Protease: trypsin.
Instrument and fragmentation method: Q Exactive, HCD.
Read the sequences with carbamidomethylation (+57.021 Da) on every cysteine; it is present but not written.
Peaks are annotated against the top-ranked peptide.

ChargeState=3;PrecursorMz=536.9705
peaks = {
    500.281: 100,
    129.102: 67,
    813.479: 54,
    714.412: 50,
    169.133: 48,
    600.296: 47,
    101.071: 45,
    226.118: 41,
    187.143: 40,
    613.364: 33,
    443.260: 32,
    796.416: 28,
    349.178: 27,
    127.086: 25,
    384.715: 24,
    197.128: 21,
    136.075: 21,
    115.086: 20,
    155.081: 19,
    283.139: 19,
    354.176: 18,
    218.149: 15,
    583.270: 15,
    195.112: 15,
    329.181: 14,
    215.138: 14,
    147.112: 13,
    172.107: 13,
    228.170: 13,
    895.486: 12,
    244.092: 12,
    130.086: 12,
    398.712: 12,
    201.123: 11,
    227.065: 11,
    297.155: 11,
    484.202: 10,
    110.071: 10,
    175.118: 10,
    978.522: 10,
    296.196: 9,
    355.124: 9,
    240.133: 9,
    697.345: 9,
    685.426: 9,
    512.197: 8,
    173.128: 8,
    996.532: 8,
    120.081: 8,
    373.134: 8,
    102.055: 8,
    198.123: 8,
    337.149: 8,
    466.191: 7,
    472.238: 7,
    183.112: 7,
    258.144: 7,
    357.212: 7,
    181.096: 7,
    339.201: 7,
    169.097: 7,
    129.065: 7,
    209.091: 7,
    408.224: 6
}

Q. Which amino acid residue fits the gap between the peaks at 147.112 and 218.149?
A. Gap of 71.037 observed, consistent with residue mass 71.037 for alanine (A).

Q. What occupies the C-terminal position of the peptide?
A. The residue is lysine (K).

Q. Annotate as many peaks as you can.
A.
y1 +K 147.112
y2 +A 218.149
y4 +PQ 443.260
y5 +G 500.281
y6 +L 613.364
y7 +T 714.412
y8 +V 813.479
b2 +VK 228.170
b3 +E 357.212
b4 +D 472.238
b5 +Q 600.296
b6 +P 697.345
b6++ 349.178
b7 +V 796.416
b7++ 398.712
b8 +V 895.486
b9 +T 996.532
y1-H2O 129.102
y1-NH3 130.086
y2-NH3 201.123
y3-NH3 329.181
b3-H2O 339.201
b5-NH3 583.270
b9-H2O 978.522
internal GP-CO 127.086
internal GP 155.081
internal PV-CO 169.133
internal TL-CO 187.143
internal PV 197.128
internal QP-CO 198.123
internal TL 215.138
internal QP 226.118
internal KE-H2O 240.133
internal DQ 244.092
internal KE 258.144
internal GPQ 283.139
internal PVV 296.196
internal PQA 297.155
internal GPQA 354.176
internal EDQ-H2O 355.124
internal EDQ 373.134
immonium Q 101.071
immonium E 102.055

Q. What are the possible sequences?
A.
1. VKEDQPVVTLGPQAK (0.99)

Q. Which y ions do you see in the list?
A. y1, y2, y4, y5, y6, y7 and y8.